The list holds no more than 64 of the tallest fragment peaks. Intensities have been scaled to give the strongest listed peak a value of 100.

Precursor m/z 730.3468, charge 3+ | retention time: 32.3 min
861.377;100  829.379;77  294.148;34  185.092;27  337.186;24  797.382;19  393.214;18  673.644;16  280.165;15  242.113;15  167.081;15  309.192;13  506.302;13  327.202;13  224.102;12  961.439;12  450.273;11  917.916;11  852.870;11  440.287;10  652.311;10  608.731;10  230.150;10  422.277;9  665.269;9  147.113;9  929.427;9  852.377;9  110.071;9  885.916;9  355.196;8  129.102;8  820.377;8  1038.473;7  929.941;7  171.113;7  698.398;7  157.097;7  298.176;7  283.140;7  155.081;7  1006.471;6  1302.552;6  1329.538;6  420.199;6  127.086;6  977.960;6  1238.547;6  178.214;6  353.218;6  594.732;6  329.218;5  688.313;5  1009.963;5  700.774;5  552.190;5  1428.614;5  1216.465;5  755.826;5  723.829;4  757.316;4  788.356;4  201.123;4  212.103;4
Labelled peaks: 147.113: y1+ +K; 294.148: y2+ +M[+15.9949]; 393.214: y3+ +V; 506.302: y4+ +L; 1302.552: y10+; 755.826: y12++ +AH; 861.377: y14++ +PN; 917.916: y15++ +I; 961.439: y16++ +S; 1009.963: y17++ +P; 673.644: y17+++; 1038.473: y18++ +G; 171.113: b2+ +LG; 355.196: b4+ +PS; 129.102: y1-H2O+; 230.150: y2-CH4SO+; 329.218: y3-CH4SO+; 1238.547: y10-CH4SO+; 723.829: y12-CH4SO++; 829.379: y14-CH4SO++; 852.377: y14-H2O++; 852.870: y14-NH3++; 885.916: y15-CH4SO++; 929.427: y16-CH4SO++; 977.960: y17-CH4SO++; 1006.471: y18-CH4SO++; 337.186: b4-H2O+; 450.273: b5-H2O+; 327.202: a4+; 224.102: internal GPS-H2O; 242.113: internal GPS; 280.165: internal PSI-H2O; 283.140: internal PNA; 298.176: internal PSI; 420.199: internal PNAH; 110.071: immonium H; 929.941: y16-CH4SO++ iso1
Shortlist:
1. LGPSIPNAHSC[+57.0215]EM[+15.9949]C[+57.0215]ILVM[+15.9949]K | 99%
Mods: carbamidomethylation on C11, oxidation on M13, carbamidomethylation on C14 and oxidation on M18
Molecular formula: C91H153N25O29S4
Explained intensity: 71%
Cleavages seen: 11 of 18
Residues the ladder does not order: P6-N7, A8-H9, S10-I15

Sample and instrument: Recorded for this sample: run type: standard; material: synthetic tryptic peptide pool. Precursors were fragmented using HCD; instrument: Orbitrap Fusion ETD. These are synthetic peptides, not a digest.